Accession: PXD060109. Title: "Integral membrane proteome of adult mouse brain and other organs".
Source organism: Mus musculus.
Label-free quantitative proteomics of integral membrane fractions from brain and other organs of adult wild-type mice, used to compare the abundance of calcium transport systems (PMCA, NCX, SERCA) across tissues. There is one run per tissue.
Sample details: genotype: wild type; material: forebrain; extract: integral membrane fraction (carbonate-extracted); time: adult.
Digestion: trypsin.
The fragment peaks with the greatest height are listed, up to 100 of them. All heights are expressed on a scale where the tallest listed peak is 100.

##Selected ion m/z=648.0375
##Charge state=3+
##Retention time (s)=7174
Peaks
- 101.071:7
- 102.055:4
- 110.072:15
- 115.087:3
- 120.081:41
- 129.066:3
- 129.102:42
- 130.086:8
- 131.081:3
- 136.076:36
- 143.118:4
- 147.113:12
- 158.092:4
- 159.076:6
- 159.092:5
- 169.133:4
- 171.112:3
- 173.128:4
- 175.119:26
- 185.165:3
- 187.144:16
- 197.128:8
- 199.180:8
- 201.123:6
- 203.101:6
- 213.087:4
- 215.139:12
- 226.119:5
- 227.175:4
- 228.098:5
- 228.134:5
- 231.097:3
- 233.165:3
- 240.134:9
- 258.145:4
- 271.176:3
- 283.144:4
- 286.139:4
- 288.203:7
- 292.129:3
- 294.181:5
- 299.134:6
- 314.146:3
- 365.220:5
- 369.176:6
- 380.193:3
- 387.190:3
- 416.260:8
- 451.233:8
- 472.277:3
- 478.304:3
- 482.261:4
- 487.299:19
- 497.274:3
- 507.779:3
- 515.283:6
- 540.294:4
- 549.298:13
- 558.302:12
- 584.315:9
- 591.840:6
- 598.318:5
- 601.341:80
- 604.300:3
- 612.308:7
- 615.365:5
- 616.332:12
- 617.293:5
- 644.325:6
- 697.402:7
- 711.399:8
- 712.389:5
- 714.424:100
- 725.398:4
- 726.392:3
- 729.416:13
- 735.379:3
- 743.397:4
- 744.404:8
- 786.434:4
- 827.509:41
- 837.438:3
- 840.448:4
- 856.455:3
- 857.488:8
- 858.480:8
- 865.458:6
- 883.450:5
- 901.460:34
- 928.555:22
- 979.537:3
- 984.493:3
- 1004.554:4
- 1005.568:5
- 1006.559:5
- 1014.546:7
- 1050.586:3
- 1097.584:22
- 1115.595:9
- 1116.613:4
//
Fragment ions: immonium Q = 101.071, immonium E = 102.055, a2 = 131.081, int(IG-CO) = 143.118, y1-NH3 = 158.092, b2 = 159.076, int(IG) = 171.112, y1 = 175.119, int(TI-CO) = 187.144, int(TI-H2O) = 197.128, int(IL-CO) = 199.180, int(ET-CO) = 203.101, int(ET-H2O) = 213.087, int(TI) = 215.139, int(IL) = 227.175, int(LN) = 228.134, int(ET) = 231.097, b3-H2O = 240.134, b3 = 258.145, y2-NH3 = 271.176, int(IGD) = 286.139, y2 = 288.203, int(NAQ) = 314.146, int(TIGD) = 387.190, y3 = 416.260, b9 2+ = 451.233, int(KETI) = 472.277, y4 = 487.299, b5-H2O = 497.274, b10 2+ = 507.779, b5 = 515.283, b11-H2O 2+ = 549.298, b11 2+ = 558.302, y5-NH3 = 584.315, b6-H2O = 598.318, y5 = 601.341, b6 = 616.332, y6-NH3 = 697.402, b7-H2O = 711.399, b7-NH3 = 712.389, y6 = 714.424, b7 = 729.416, b8 = 786.434, y7 = 827.509, b9-H2O = 883.450, b9 = 901.460, y8 = 928.555, b10 = 1014.546, b11-H2O = 1097.584, b11 = 1115.595
ID: ASVKETIGDLTILNAQLR
P(correct): 0.99
Formula: C84H148N24O28
Calculated monoisotopic mass: 1941.0895 Da
Precursor mass error: +0.6 ppm
Intensity explained: 63%
Cleavages seen: 15 of 17
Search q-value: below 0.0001
Protein: Contactin-2 (Cntn2, Q61330)
Residues: 565-582
Protein's organism: Mus musculus
Precursor neutral mass: 1941.091 Da